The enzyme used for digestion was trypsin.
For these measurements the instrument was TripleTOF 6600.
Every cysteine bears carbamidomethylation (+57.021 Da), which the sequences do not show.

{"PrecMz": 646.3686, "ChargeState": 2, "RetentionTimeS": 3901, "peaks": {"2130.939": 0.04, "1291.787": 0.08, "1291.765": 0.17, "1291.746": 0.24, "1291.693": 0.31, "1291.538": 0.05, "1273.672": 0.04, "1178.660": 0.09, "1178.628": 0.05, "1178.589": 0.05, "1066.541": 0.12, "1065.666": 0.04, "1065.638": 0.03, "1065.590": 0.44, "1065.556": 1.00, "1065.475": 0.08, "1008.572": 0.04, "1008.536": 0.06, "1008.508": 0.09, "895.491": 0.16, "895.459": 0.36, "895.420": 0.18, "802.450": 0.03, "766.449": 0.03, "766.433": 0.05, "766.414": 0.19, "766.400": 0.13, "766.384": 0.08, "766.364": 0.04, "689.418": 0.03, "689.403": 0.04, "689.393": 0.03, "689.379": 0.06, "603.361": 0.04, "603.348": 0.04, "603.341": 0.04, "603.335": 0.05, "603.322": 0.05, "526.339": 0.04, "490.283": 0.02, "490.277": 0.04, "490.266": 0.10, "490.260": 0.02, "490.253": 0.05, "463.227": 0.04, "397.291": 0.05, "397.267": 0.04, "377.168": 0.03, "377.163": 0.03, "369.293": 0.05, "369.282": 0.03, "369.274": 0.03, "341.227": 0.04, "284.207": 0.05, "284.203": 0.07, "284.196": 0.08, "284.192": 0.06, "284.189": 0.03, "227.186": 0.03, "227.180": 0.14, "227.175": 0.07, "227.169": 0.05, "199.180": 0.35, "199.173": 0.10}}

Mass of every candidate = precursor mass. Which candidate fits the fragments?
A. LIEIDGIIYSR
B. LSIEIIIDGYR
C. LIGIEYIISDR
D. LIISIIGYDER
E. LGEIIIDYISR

Best fit: C
Count of matched b and y ions: 3 for A, 1 for B, 10 for C, 3 for D and 2 for E.

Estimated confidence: 0.99
Annotation: 199.180: a(2), 227.175: b(2), 284.196: b(3), 490.260: y(4), 603.348: y(5), 689.393: b(6), 766.414: y(6), 895.459: y(7), 1008.536: y(8), 1065.556: y(9), 1178.628: y(10)